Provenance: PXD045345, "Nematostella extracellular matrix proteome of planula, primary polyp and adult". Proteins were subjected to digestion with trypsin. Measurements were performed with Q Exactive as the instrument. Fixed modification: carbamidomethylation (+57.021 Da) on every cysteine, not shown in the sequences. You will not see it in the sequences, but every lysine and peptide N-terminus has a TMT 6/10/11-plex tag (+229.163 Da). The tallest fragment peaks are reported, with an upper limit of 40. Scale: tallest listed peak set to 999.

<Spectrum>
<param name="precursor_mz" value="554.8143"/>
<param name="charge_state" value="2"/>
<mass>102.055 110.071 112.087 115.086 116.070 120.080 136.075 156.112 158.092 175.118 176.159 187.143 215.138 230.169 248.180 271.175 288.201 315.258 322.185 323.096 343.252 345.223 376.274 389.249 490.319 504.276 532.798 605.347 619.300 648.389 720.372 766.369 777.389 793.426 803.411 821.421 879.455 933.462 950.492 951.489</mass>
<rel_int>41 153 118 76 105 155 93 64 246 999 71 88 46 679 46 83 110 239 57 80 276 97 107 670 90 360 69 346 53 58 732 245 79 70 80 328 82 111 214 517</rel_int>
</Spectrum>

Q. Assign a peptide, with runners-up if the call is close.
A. IFDDTLR - confident

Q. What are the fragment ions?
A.
Imm-R-NH3: 112.087
Imm-F: 120.080
y1-NH3: 158.092
y1: 175.118
int. TL-CO: 187.143
int. TL: 215.138
whole tag: 230.169
y2-NH3: 271.175
y2: 288.201
a1: 315.258
b1: 343.252
y3: 389.249
b2: 490.319
y4: 504.276
b3: 605.347
y5: 619.300
b4: 720.372
y6: 766.369
a5: 793.426
b5-H2O: 803.411
b5: 821.421

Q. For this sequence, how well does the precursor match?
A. The mass error is +1.2 ppm, as the calculated m/z is 554.8136.